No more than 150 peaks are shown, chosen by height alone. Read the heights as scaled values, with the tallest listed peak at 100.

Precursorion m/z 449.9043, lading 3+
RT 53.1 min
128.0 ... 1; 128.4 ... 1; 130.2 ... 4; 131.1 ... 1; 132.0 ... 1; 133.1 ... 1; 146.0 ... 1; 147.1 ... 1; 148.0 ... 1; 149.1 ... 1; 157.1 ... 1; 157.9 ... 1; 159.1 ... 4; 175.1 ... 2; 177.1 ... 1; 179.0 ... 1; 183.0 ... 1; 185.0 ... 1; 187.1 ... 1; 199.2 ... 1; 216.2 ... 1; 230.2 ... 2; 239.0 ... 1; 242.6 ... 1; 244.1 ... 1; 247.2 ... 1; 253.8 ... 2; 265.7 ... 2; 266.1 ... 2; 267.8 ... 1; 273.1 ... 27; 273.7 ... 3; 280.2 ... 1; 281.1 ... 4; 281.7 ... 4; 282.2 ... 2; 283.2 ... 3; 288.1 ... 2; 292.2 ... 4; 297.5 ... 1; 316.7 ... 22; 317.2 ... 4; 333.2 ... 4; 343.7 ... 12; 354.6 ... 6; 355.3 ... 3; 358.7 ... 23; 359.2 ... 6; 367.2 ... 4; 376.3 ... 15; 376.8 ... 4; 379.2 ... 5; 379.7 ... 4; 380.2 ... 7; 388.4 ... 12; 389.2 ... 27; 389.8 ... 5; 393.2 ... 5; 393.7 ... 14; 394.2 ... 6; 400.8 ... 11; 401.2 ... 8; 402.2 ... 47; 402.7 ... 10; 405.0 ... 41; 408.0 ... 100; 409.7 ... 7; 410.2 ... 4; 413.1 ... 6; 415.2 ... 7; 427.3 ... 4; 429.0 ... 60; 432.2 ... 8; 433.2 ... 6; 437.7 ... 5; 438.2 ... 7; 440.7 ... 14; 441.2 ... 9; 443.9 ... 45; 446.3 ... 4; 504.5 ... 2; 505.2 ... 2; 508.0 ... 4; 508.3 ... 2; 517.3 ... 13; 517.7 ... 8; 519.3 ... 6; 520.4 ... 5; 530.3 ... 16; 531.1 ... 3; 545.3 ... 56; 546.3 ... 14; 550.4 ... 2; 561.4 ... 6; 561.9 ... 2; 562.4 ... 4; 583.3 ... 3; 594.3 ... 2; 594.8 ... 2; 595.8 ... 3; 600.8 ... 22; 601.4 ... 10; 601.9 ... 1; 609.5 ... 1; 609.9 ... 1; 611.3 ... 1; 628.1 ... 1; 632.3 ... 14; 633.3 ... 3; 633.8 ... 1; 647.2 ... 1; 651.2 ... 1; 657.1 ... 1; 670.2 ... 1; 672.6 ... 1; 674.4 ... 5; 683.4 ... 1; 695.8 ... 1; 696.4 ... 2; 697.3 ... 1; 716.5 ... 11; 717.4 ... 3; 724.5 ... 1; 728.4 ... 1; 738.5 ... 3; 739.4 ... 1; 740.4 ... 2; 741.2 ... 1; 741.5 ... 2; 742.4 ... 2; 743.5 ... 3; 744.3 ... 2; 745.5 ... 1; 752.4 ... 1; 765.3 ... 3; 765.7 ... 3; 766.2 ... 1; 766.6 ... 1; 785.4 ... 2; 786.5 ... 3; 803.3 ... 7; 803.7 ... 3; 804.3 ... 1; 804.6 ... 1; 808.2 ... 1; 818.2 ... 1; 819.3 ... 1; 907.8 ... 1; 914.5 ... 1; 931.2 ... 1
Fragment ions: 333.2 y3; 545.3 y5; 273.1 y5^2; 632.3 y6; 316.7 y6^2; 409.7 y7^2; 530.3 b3; 716.5 b4; 803.3 b5; 402.2 b5^2; 400.8 y7-18^2; 441.2 b2-18; 443.9 prec-18^3; 159.1 W immonium; 546.3 y5 M+1; 633.3 y6 M+1; 717.4 b4 M+1
Proposed sequence: (tmtpro)-GPAWSPDGTR
Conf.: very high
PTMs: a TMTpro tag on the N-terminus; Theoretical neutral mass: 1346.6904 Da; Mass error: +0.5 ppm; Backbone bonds with an ion: 4 of 9; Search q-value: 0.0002; Order not fixed by the main ion series: G1-A3, P6-D7, G8-R10

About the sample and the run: The sample was obtained from Streptomyces formicae. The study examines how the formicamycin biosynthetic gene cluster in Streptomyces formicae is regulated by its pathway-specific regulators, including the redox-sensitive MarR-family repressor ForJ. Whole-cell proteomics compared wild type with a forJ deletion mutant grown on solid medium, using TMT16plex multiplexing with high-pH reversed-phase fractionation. Conditions of this sample: material: whole-cell biomass; medium: SFM agar; time: 5 days growth. The sample was digested using trypsin. Fragmentation by CID; spectra measured on Orbitrap Eclipse. The fragment scans are low resolution (about ±0.5 m/z).